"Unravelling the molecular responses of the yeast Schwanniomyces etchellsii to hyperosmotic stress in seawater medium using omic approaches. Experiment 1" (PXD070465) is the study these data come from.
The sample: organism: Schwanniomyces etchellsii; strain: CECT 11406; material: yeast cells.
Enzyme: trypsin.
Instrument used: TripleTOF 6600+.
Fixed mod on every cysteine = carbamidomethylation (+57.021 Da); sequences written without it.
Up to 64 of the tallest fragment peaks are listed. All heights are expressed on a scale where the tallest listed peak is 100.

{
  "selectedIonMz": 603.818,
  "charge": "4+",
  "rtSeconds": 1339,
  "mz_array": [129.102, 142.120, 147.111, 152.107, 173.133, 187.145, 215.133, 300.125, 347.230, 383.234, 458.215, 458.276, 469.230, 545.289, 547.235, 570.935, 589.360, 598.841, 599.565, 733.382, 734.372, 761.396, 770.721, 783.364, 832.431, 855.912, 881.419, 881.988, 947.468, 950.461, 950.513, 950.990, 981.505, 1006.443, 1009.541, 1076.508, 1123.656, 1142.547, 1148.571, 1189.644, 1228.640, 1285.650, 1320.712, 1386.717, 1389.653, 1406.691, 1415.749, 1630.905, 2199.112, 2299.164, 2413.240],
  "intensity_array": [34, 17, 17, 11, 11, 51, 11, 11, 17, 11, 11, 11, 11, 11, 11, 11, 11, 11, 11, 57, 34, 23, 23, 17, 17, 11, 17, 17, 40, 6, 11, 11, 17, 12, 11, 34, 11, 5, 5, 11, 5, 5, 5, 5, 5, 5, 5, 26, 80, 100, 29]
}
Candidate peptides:
#1 LTGNQHMLLSKIEDQDLETVK 90%
Modified residues: none
Share of listed intensity explained: 44%
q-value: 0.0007
Observed mass: 2411.243 Da
Order not fixed by the main ion series: T2-M7, L8-I12, Q15-D16, L17-E18, T19-V20
Annotated peaks: y1-H2O = 129.102, y1 = 147.111, a2 = 187.145, y3 = 347.230, y5 = 589.360, precursor-NH3^4 = 599.565, b13^2 = 733.382, y7 = 832.431, y8 = 947.468, y9 = 1076.508, y12-H2O = 1386.717, y14 = 1630.905, y20 = 2299.164